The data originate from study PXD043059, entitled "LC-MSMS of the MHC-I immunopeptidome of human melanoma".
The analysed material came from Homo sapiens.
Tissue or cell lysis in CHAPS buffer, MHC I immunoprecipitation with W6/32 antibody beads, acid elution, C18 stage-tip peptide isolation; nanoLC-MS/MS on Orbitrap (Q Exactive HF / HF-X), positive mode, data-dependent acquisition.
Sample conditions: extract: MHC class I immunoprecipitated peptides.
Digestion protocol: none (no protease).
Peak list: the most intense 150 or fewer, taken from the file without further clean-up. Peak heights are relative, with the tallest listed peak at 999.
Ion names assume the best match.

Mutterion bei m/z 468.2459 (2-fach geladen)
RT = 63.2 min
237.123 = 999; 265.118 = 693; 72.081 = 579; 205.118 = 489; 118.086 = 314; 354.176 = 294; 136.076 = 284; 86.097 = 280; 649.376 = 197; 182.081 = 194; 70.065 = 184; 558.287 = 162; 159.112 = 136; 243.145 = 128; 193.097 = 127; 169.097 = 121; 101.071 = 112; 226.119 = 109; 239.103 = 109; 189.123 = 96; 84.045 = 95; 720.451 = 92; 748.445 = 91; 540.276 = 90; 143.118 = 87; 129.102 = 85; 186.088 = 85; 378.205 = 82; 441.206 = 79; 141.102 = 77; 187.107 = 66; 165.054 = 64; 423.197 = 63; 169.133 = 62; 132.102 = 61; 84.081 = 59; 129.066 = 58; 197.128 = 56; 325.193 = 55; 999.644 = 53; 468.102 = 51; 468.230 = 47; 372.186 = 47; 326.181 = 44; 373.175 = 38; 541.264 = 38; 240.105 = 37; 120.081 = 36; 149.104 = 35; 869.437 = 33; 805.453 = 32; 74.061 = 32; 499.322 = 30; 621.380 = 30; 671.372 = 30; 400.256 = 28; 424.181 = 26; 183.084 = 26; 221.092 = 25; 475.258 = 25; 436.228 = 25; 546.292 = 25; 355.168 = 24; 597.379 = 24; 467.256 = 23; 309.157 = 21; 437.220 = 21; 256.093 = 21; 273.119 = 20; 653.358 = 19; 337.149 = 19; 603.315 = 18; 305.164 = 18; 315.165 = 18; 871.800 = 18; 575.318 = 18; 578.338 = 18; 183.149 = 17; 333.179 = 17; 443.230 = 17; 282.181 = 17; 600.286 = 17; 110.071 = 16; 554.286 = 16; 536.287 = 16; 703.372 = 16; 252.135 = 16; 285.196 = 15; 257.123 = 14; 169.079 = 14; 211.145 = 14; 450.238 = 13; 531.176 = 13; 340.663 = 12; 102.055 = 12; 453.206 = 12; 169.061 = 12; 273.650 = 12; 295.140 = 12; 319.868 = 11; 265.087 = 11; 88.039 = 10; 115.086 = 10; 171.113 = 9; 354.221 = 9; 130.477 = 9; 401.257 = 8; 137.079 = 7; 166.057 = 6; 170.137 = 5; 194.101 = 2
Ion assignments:
mz,ion
70.065,Imm-P
72.081,Imm-V
74.061,a1+
84.045,Imm-Q-NH3
86.097,Imm-L/I
101.071,Imm-Q
118.086,y1+
129.066,AG internal
136.076,Imm-Y
137.079,Imm-Y 13C
141.102,PA-CO internal
169.097,PA internal
183.149,LP-CO internal
186.088,GQ internal
187.107,y2-H2O+
205.118,y2+
211.145,LP internal
226.119,PAG internal
237.123,a2+
257.123,AGQ internal
265.118,b2+
273.119,GQS internal
282.181,LPA internal
315.165,y3-H2O+
333.179,y3+
354.176,PAGQ internal
372.186,y4-H2O+
373.175,y4-NH3+
378.205,b3+
441.206,PAGQS internal
443.230,y5-H2O+
475.258,b4+
540.276,y6-H2O+
541.264,y6-NH3+
546.292,b5+
558.287,y6+
575.318,a6+
603.315,b6+
653.358,y7-H2O+
671.372,y7+
Assignment: TYLPAGQSV
Confidence: 99%
Not ruled out: none close
Monoisotopic mass: 934.4760 Da
Precursor mass error: +1.3 ppm
Cleavages seen: 7 of 8